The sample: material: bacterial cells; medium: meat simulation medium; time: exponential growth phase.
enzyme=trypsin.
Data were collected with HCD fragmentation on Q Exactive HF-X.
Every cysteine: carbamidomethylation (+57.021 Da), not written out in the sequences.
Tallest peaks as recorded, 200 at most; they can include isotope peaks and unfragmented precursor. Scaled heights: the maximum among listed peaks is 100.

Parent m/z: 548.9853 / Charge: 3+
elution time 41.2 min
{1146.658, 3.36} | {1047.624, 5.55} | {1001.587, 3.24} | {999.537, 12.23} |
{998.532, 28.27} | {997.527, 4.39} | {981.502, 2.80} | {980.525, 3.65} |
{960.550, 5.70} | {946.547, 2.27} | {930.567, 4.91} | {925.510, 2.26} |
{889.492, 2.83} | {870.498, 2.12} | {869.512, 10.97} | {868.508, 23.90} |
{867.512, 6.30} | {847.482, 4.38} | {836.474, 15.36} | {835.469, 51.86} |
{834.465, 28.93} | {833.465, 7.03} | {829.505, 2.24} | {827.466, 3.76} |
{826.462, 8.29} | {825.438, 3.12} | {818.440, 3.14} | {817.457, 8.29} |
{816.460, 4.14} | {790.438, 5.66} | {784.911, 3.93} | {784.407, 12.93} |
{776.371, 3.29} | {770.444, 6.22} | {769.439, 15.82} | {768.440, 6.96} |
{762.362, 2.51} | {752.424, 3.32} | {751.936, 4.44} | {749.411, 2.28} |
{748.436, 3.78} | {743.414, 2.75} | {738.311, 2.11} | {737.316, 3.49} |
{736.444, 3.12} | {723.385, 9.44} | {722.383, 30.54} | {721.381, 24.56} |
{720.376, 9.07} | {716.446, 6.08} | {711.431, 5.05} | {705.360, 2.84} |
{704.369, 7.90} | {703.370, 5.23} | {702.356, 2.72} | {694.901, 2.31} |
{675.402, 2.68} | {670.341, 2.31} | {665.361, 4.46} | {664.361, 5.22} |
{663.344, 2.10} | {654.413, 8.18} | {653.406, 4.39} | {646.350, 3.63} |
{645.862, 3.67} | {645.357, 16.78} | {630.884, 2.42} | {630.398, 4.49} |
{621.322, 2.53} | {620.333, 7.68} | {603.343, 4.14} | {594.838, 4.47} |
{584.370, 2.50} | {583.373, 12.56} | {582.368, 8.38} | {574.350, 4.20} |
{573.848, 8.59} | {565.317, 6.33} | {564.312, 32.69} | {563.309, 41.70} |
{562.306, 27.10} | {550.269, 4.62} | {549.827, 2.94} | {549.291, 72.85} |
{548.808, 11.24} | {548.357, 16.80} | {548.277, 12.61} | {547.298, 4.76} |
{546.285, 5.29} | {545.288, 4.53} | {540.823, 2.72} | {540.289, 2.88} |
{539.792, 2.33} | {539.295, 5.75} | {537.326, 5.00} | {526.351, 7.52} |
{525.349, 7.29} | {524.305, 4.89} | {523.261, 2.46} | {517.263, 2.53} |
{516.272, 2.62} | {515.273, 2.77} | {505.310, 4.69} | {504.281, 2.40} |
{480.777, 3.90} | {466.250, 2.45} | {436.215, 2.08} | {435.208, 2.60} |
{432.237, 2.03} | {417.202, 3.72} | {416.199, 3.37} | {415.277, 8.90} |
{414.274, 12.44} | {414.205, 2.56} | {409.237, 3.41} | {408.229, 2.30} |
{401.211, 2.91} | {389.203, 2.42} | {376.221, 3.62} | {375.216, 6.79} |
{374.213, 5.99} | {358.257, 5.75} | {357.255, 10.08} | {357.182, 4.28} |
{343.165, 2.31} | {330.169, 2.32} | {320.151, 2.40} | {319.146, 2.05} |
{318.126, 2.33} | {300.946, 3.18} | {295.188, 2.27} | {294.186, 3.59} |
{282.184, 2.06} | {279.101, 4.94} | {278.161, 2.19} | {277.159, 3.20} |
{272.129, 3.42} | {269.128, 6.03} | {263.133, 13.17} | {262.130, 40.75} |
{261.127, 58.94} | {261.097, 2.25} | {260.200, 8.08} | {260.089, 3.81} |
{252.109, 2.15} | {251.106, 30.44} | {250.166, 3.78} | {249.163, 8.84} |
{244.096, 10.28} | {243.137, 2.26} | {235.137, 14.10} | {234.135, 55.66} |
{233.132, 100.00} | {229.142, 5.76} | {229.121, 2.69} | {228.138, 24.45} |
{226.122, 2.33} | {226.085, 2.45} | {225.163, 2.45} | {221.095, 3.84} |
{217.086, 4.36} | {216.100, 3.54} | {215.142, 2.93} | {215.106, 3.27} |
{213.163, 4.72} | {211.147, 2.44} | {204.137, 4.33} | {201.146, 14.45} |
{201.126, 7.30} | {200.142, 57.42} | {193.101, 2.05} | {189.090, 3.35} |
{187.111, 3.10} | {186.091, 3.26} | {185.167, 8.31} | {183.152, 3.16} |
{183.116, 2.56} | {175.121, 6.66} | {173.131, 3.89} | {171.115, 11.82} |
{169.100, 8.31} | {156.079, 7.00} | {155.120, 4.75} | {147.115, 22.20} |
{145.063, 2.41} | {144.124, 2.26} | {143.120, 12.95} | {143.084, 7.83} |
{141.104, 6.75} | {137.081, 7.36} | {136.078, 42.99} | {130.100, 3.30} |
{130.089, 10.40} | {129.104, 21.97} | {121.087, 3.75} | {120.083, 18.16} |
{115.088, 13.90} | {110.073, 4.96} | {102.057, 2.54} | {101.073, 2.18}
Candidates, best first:
1) AANEIVTVVKN(deam)SGTLK (85%)
2) something else (15%)
Mass error: +15.0 ppm; Bond coverage: 8 of 15; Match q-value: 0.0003
Fragment annotation:
147.115: y1
260.200: y2
505.310: y5
620.333: y6
748.436: y7
1047.624: y10
573.848: y11++
751.936: y14++
143.084: b2
129.104: y1-H2O
130.089: y1-NH3
201.126: y4-NH3++
562.306: b11-NH3++
115.088: a2
102.057: Imm-E
574.350: y11++ isotope